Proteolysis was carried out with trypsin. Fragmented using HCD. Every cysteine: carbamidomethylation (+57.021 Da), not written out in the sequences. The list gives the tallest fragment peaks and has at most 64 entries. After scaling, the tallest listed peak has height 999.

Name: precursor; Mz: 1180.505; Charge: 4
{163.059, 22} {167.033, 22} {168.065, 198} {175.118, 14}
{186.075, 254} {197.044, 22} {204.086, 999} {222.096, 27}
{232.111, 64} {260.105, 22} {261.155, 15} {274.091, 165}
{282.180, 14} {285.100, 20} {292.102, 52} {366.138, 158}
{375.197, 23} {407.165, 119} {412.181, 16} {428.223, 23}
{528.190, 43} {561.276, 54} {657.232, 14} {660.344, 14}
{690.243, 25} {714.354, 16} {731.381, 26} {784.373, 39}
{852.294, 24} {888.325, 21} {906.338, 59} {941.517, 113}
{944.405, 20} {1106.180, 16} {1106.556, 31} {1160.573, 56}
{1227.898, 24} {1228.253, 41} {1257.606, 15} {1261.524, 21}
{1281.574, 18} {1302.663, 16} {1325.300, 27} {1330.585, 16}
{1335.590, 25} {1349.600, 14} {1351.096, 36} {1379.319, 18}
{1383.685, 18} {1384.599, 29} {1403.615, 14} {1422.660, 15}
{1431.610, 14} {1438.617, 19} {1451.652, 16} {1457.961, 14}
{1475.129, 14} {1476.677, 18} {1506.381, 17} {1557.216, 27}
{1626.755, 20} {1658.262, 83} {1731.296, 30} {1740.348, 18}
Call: no peptide assigned
Neutral mass: 4717.991 Da